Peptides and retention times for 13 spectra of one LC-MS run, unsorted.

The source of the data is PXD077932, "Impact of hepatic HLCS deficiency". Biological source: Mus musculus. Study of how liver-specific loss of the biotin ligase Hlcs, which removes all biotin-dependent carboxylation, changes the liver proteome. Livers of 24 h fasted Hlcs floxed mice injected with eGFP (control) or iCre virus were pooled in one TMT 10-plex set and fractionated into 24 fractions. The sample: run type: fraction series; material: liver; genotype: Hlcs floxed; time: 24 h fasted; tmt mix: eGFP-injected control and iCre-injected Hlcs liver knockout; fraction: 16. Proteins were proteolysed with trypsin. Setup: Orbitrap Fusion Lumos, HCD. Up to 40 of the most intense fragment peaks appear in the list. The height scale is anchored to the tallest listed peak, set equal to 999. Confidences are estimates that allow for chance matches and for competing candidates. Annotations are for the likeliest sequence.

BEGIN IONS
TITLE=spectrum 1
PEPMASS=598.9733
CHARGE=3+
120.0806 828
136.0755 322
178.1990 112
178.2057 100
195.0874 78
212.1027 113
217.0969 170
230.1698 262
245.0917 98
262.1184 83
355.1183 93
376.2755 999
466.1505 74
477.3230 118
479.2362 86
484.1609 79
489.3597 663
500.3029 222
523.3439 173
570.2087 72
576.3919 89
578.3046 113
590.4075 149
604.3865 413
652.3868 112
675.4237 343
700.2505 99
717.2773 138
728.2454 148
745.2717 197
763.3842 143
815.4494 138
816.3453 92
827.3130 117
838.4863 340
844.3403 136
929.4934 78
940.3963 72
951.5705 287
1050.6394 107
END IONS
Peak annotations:
mz,ion
376.2755,y1
489.3597,y2
604.3865,y3
675.4237,y4
838.4863,y5
951.5705,y6
1050.6394,y7
262.1184,b2
745.2717,b6
844.3403,b7
245.0917,b2-NH3
728.2454,b6-NH3
827.3130,b7-NH3
940.3963,b8-NH3
717.2773,a6
816.3453,a7
195.0874,internal GH
355.1183,internal C[+57.0215]GH
484.1609,internal EC[+57.0215]GH
120.0806,immonium F
136.0755,immonium Y
230.1698,cleaved tag
Sequence: FNEC[+57.0215]GHVLYADIK[+229.1629] (prob. 0.99)
RT: 51.3 min

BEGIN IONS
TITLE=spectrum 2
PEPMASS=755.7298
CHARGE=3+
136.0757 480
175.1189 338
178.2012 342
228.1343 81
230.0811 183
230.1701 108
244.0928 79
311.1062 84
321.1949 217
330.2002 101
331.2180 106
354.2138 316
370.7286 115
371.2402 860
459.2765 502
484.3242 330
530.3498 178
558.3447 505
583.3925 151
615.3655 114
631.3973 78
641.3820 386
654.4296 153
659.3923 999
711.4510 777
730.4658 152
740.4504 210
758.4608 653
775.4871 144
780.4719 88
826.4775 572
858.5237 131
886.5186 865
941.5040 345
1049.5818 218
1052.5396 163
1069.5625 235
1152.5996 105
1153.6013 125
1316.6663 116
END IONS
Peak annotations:
mz,ion
175.1189,y1
371.2402,y3
484.3242,y4
583.3925,y5
654.4296,y6
711.4510,y7
826.4775,y8
941.5040,y9
1069.5625,y10
331.2180,b1
459.2765,b2
558.3447,b3
659.3923,b4
758.4608,b5
886.5186,b6
1049.5818,b7
354.2138,y3-NH3
1052.5396,y10-NH3
1152.5996,y11-CH4SO
641.3820,b4-H2O
740.4504,b5-H2O
530.3498,a3
631.3973,a4
730.4658,a5
858.5237,a6
228.1343,internal QV
244.0928,internal QD
311.1062,internal YM[+15.9949]
136.0757,immonium Y
230.1701,cleaved tag
1153.6013,y11-CH4SO 13C
Sequence: [+229.1629]-TQVTVQYM[+15.9949]QDN[+0.9840]GAVIPVR (prob. 0.99)
RT: 54.7 min

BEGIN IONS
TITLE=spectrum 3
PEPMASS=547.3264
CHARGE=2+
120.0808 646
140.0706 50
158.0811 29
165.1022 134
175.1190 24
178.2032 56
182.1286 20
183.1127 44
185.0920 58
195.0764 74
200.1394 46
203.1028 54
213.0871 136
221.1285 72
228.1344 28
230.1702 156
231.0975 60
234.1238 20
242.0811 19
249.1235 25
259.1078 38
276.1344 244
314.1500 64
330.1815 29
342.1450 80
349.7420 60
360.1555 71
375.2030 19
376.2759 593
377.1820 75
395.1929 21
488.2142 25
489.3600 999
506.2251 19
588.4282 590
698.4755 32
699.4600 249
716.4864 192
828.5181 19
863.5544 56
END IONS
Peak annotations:
mz,ion
376.2759,y1
489.3600,y2
588.4282,y3
716.4864,y4
863.5544,y5
231.0975,b2
506.2251,b4
698.4755,y4-H2O
699.4600,y4-NH3
213.0871,b2-H2O
360.1555,b3-H2O
488.2142,b4-H2O
203.1028,a2
200.1394,internal QV-CO
221.1285,internal TF-CO
228.1344,internal QV
249.1235,internal TF
276.1344,internal FQ
375.2030,internal FQV
377.1820,internal TFQ
120.0808,immonium F
230.1702,cleaved tag
Sequence: ETFQVLK[+229.1629] (prob. 0.99)
RT: 48.8 min

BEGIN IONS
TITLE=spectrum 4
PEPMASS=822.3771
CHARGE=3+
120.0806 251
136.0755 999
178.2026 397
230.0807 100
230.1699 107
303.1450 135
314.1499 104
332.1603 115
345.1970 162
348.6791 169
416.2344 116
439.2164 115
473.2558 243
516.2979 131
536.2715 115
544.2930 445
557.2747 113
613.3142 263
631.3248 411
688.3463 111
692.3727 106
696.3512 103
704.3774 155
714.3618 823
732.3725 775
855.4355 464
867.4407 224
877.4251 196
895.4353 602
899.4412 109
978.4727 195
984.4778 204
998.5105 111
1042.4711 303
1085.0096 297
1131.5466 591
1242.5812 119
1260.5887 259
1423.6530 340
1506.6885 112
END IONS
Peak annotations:
mz,ion
439.2164,y4
536.2715,y5
692.3727,y6
855.4355,y7
984.4778,y8
1131.5466,y9
1260.5887,y10
1423.6530,y11
345.1970,b1
416.2344,b2
473.2558,b3
544.2930,b4
631.3248,b5
732.3725,b6
895.4353,b7
1042.4711,b8
557.2747,y9-H2O 2+
1242.5812,y10-H2O
1506.6885,y12-CH4SO
613.3142,b5-H2O
714.3618,b6-H2O
877.4251,b7-H2O
978.4727,b8-CH4SO
516.2979,a4
704.3774,a6
867.4407,a7
314.1499,internal PSF-H2O
332.1603,internal PSF
120.0806,immonium F
136.0755,immonium Y
230.1699,cleaved tag
Sequence: [+229.1629]-DAGASTYM[+15.9949]YEFEYRPSFVS (prob. 0.99)
RT: 63.8 min

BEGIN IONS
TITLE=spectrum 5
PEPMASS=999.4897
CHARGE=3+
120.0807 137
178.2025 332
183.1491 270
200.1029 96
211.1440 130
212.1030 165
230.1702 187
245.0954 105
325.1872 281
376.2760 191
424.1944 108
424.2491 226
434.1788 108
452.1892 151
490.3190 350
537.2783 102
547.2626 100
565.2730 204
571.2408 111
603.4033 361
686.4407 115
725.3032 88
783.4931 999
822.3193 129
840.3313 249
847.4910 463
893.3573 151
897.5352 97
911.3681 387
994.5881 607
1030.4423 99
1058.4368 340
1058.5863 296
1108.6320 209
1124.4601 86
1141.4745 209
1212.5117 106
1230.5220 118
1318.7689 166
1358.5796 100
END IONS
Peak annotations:
mz,ion
376.2760,y1
490.3190,y2
603.4033,y3
847.4910,y5
424.2491,y5 2+
1058.5863,y7
452.1892,b4
565.2730,b5
725.3032,b6
840.3313,b7
911.3681,b8
1058.4368,b9
1230.5220,b11
1358.5796,b12
686.4407,y4-CH4SO
783.4931,y5-CH4SO
897.5352,y6-CH4SO
994.5881,y7-CH4SO
1108.6320,y8-CH4SO
1318.7689,y10-CH4SO
434.1788,b4-H2O
547.2626,b5-H2O
822.3193,b7-H2O
893.3573,b8-H2O
1141.4745,b10-H2O
571.2408,b10-H2O 2+
1212.5117,b11-H2O
424.1944,a4
537.2783,a5
1030.4423,a9
183.1491,internal PI-CO
200.1029,internal AQ
211.1440,internal PI
212.1030,internal NP
245.0954,internal PM[+15.9949]
325.1872,internal PIN
120.0807,immonium F
230.1702,cleaved tag
Sequence: EANHLC[+57.0215]DAFTAQAGQPINPNPM[+15.9949]LNK[+229.1629] (prob. 0.95); else EANHLC[+57.0215]DAFTAQAGQPINPNP[+15.9949]MLNK[+229.1629] (prob. 0.05)
The fragments leave the site open.
RT: 55.4 min

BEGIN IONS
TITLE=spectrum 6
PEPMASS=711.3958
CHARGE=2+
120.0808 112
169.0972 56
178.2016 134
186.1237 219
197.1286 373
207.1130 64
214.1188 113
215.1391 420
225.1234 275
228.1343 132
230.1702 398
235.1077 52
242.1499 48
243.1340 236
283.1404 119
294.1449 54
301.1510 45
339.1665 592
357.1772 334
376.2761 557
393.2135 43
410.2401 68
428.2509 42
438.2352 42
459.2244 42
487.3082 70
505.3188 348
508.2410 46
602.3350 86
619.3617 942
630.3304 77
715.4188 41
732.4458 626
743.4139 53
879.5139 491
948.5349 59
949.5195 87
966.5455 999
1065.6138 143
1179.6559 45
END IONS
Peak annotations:
mz,ion
376.2761,y1
505.3188,y2
619.3617,y3
732.4458,y4
879.5139,y5
966.5455,y6
1065.6138,y7
1179.6559,y8
243.1340,b2
357.1772,b3
487.3082,y2-H2O
602.3350,y3-NH3
715.4188,y4-NH3
948.5349,y6-H2O
949.5195,y6-NH3
225.1234,b2-H2O
339.1665,b3-H2O
438.2352,b4-H2O
215.1391,a2
186.1237,internal NV-CO
207.1130,internal SF-CO
214.1188,internal NV
228.1343,internal LN
235.1077,internal SF
283.1404,internal NVS-H2O
301.1510,internal NVS
120.0808,immonium F
230.1702,cleaved tag
Sequence: ELNVSFINEK[+229.1629] (prob. 0.99)
RT: 57.9 min

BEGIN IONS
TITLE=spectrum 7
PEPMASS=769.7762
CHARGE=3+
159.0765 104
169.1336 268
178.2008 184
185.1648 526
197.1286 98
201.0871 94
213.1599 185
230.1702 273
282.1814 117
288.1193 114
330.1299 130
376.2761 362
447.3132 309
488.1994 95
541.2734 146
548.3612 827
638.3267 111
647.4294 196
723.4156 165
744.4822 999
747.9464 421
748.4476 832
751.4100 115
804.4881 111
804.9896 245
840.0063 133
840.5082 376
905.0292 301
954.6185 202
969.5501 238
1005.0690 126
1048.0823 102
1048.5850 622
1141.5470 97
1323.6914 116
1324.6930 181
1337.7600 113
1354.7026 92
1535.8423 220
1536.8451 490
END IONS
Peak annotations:
mz,ion
376.2761,y1
447.3132,y2
548.3612,y3
647.4294,y4
744.4822,y5
954.6185,y7
747.9464,y12 2+
804.4881,y13 2+
840.0063,y14 2+
1048.0823,y18 2+
213.1599,b2
282.1814,b3-H2O
185.1648,a2
159.0765,internal SA
169.1336,internal PV-CO
197.1286,internal PV
201.0871,internal AE
288.1193,internal SAE
330.1299,internal AEE
541.2734,internal PGRTE
638.3267,internal PGRTEP
230.1702,cleaved tag
Sequence: VISAEEALPGRTEPIPVTAK[+229.1629] (prob. 0.99)
RT: 53.2 min

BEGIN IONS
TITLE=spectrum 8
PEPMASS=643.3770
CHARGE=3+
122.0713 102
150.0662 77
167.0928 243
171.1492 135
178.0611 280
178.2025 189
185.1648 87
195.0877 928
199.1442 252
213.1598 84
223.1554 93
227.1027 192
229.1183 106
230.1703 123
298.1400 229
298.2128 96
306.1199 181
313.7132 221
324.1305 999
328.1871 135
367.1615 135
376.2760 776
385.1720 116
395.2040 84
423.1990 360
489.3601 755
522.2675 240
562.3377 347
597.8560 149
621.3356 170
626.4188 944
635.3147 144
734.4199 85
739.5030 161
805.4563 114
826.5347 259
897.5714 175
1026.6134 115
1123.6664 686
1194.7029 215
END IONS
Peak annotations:
mz,ion
376.2760,y1
489.3601,y2
626.4188,y3
313.7132,y3 2+
739.5030,y4
826.5347,y5
897.5714,y6
1026.6134,y7
1123.6664,y8
562.3377,y8 2+
1194.7029,y9
597.8560,y9 2+
195.0877,b2
324.1305,b3
423.1990,b4
522.2675,b5
621.3356,b6
734.4199,b7
805.4563,b8
306.1199,b3-H2O
167.0928,a2
395.2040,a4
171.1492,internal VV-CO
185.1648,internal VI-CO
199.1442,internal VV
213.1598,internal VI
227.1027,internal PE
229.1183,internal EV
298.1400,internal APE
298.2128,internal VVV
328.1871,internal EVV
385.1720,internal PEAS
635.3147,internal PEASIH
230.1703,cleaved tag
Sequence: GHEVVVIAPEASIHIK[+229.1629] (prob. 0.99)
RT: 53.1 min

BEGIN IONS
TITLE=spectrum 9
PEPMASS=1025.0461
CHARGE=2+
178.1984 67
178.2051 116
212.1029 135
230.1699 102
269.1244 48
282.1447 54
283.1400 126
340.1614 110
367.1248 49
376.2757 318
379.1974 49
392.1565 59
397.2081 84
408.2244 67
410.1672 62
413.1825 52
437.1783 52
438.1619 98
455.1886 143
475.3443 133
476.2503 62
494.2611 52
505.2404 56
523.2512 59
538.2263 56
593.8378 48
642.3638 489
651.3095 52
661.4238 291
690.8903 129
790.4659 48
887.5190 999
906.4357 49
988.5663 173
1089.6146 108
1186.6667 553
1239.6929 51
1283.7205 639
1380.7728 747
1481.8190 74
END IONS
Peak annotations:
mz,ion
376.2757,y1
475.3443,y2
661.4238,y3
790.4659,y4
887.5190,y5
988.5663,y6
1089.6146,y7
1186.6667,y8
593.8378,y8 2+
1283.7205,y9
642.3638,y9 2+
1380.7728,y10
690.8903,y10 2+
1481.8190,y11
455.1886,b5
367.1248,b4-NH3
437.1783,b5-H2O
438.1619,b5-NH3
651.3095,b7-H2O
212.1029,internal PN
269.1244,internal GPN
283.1400,internal PNA
340.1614,internal GPNA
397.2081,internal PPTT
413.1825,internal PEW
494.2611,internal PPPTT
230.1699,cleaved tag
Sequence: DGPNALTPPPTTPEWVK[+229.1629] (prob. 0.99)
RT: 59.9 min

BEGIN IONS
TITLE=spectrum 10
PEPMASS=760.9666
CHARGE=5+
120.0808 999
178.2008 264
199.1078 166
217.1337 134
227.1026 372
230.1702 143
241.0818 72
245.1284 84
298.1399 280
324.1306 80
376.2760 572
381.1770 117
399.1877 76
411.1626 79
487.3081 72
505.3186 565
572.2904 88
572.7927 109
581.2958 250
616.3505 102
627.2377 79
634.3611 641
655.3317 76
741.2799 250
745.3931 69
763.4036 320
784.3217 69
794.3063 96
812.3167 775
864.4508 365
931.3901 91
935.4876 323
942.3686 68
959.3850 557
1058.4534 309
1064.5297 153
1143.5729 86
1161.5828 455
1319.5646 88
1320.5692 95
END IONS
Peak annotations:
mz,ion
376.2760,y1
505.3186,y2
634.3611,y3
763.4036,y4
864.4508,y5
935.4876,y6
1064.5297,y7
1161.5828,y8
581.2958,y8 2+
324.1306,b3
411.1626,b4
627.2377,b6
741.2799,b7
812.3167,b8
959.3850,b9
1058.4534,b10
1319.5646,b13
487.3081,y2-H2O
616.3505,y3-H2O
745.3931,y4-H2O
1143.5729,y8-H2O
572.2904,y8-H2O 2+
794.3063,b8-H2O
784.3217,a8
931.3901,a9
199.1078,internal PE-CO
217.1337,internal PF-CO
227.1026,internal PE
245.1284,internal PF
298.1399,internal PEA
399.1877,internal PEAT
120.0808,immonium F
230.1702,cleaved tag
572.7927,y8-H2O 2+ 13C
1320.5692,b13 13C
Sequence: ADHSSENAFVFGGPFLTDESSLLAFPEATEEEK[+229.1629] (prob. 0.99)
RT: 77.0 min

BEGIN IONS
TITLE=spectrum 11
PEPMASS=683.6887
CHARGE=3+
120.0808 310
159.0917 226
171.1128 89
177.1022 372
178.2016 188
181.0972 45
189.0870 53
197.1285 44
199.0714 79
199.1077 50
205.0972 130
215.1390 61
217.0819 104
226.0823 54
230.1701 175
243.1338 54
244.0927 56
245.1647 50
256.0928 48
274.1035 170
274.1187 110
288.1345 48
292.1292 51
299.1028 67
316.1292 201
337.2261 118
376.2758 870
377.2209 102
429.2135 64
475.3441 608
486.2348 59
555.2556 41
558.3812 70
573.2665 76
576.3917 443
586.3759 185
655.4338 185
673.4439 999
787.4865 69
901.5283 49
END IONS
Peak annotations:
mz,ion
376.2758,y1
475.3441,y2
576.3917,y3
673.4439,y4
337.2261,y4 2+
787.4865,y5
901.5283,y6
205.0972,b2
292.1292,b3
558.3812,y3-H2O
655.4338,y4-H2O
274.1187,b3-H2O
573.2665,b6-H2O
177.1022,a2
171.1128,internal GL
181.0972,internal PT-H2O
189.0870,internal SE-CO
199.0714,internal SE-H2O
199.1077,internal PT
215.1390,internal EI-CO
217.0819,internal SE
226.0823,internal EN-H2O
243.1338,internal EI
244.0927,internal EN
256.0928,internal SEG-H2O
274.1035,internal SEG
288.1345,internal WE-CO
316.1292,internal WE
429.2135,internal LWE
486.2348,internal EGLW
120.0808,immonium F
159.0917,immonium W
230.1701,cleaved tag
Sequence: GFSEGLWEIENNPTVK[+229.1629] (prob. 0.99)
RT: 64.4 min

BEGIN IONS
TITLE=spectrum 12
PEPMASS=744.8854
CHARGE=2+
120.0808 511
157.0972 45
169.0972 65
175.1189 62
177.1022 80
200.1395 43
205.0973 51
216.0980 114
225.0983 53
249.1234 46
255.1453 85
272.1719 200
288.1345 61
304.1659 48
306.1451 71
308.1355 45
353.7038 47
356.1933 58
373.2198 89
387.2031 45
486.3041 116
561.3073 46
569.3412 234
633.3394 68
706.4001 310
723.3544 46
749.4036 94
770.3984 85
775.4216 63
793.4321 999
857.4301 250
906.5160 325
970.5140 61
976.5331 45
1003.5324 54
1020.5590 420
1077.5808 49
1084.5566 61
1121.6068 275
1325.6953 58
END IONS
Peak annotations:
mz,ion
175.1189,y1
272.1719,y2
373.2198,y3
486.3041,y4
633.3394,y5
770.3984,y6
857.4301,y7
970.5140,y8
1084.5566,y9
157.0972,b2
304.1659,b3
255.1453,y2-NH3
356.1933,y3-NH3
569.3412,y5-CH4SO
706.4001,y6-CH4SO
793.4321,y7-CH4SO
906.5160,y8-CH4SO
1020.5590,y9-CH4SO
1121.6068,y10-CH4SO
1325.6953,y12-CH4SO
387.2031,b4-H2O
288.1345,internal GFT-H2O
306.1451,internal GFT
120.0808,immonium F
Sequence: VGFTNISHM[+15.9949]LTPR (prob. 0.99)
RT: 44.8 min

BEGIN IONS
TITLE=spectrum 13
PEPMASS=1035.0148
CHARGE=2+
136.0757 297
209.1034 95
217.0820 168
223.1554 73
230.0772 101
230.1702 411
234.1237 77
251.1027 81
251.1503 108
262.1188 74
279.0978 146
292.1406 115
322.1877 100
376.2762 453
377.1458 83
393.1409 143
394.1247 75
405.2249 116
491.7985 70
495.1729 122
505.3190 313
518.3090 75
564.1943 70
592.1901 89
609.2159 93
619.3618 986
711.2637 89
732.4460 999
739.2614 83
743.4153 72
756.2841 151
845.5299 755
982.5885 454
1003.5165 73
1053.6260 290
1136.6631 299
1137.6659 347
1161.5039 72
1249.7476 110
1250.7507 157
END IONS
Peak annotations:
mz,ion
376.2762,y1
505.3190,y2
619.3618,y3
732.4460,y4
845.5299,y5
982.5885,y6
1053.6260,y7
217.0820,b2
495.1729,b4
609.2159,b5
756.2841,b6
518.3090,y7-H2O 2+
1136.6631,y8-CH4SO
1249.7476,y9-CH4SO
592.1901,b5-NH3
739.2614,b6-NH3
209.1034,internal AH
223.1554,internal HL-CO
230.0772,internal DN
234.1237,internal NF-CO
251.1027,internal DY-CO
251.1503,internal HL
262.1188,internal NF
279.0978,internal DY
322.1877,internal AHL
377.1458,internal DNF
393.1409,internal YDN
394.1247,internal DYD
136.0757,immonium Y
230.1702,cleaved tag
1137.6659,y8-CH4SO 13C
1250.7507,y9-CH4SO 13C
Sequence: TDYDNFLM[+15.9949]AHLINEK[+229.1629] (prob. 0.99)
RT: 61.5 min